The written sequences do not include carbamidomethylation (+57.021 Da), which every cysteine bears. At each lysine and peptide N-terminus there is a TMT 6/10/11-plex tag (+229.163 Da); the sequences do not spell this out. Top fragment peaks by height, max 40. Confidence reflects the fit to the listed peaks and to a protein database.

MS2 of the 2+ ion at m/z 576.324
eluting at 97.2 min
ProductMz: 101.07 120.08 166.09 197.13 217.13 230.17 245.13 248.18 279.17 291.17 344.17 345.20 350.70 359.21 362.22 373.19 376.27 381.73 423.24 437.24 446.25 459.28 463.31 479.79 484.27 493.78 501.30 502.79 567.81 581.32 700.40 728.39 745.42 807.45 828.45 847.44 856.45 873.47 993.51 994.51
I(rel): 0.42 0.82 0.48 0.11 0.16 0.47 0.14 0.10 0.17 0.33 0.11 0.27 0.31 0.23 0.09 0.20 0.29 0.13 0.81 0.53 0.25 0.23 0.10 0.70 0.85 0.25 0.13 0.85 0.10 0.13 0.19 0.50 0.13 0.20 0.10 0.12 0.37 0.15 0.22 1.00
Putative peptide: DRPFQLF
How sure: very high, 98%
Runners-up: -
PTMs: only the fixed ones; Molecular formula: C52[13C]4H83N12[15N]O13; Theoretical neutral mass: 1150.6338 Da; Intensity explained: 48%; Bonds covered: 5 of 6; Observed mass: 1150.633 Da; Order not shown by the fragments: P3-F4
Marked peaks:
166.09: y1
279.17: y2
807.45: y6
345.20: b1
501.30: b2
745.42: b4
873.47: b5
437.24: b5²⁺
493.78: b6²⁺
484.27: b2-NH3
581.32: b3-NH3
728.39: b4-NH3
856.45: b5-NH3
567.81: p-NH3²⁺
373.19: int(PFQ)
101.07: immonium Q
120.08: immonium F
230.17: whole tag

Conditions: The origin of the sample is Equus caballus. The study asks how the salivary proteome of horses changes with acute abdominal disease, to find possible biomarkers. Saliva from diseased horses and healthy horses was labelled with TMT 6-plex and run in multiplexed sets, each containing a pooled internal standard. Sample conditions: material: saliva; mixed conditions: acute abdominal disease and healthy horses with pooled internal standard. Proteins were proteolysed with trypsin. Spectrometer: Q Exactive Plus.